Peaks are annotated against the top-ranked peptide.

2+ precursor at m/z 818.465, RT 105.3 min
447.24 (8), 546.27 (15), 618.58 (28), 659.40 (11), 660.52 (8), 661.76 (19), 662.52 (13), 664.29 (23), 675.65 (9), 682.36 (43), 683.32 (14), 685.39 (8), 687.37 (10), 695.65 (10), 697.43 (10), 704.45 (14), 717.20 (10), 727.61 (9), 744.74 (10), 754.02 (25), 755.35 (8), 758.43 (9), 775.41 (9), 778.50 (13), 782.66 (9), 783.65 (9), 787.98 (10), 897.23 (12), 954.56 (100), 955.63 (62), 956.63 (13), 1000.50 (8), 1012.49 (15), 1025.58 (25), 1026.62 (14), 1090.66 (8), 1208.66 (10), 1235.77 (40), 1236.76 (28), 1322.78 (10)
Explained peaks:
mz,ion
447.24,y4
546.27,y5 +V
659.40,y6 +I
758.43,y7 +V
954.56,y9 +PV
1025.58,y10 +A
1235.77,y12 +PL
618.58,y12(2+)
1322.78,y13 +S
682.36,b7
1090.66,b11
664.29,b7-H2O
683.32,b7+i
955.63,y9+i
1026.62,y10+i
1236.76,y12+i
Proposed peptide: ALESPLAPVVIVASNR
ID confidence: fairly high, 90%
Runners-up: -
Modified residues: none
Chemical formula: C73H126N20O22
Calculated monoisotopic mass: 1634.9356 Da
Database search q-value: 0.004
Precursor neutral mass: 1634.915 Da

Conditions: Recorded for this sample: organism: Lotmaria passim; material: extracellular polymeric substances with extracellular vesicles from promastigotes; time: late-log phase; extract: 100,000 x g ultracentrifugation pellet, in-gel trypsin digest. Proteins were proteolysed with trypsin. The peptide ions were fragmented by CID; the mass spectrometer was LTQ Orbitrap Velos. Fragment masses are of low resolution, good to about 0.5 m/z.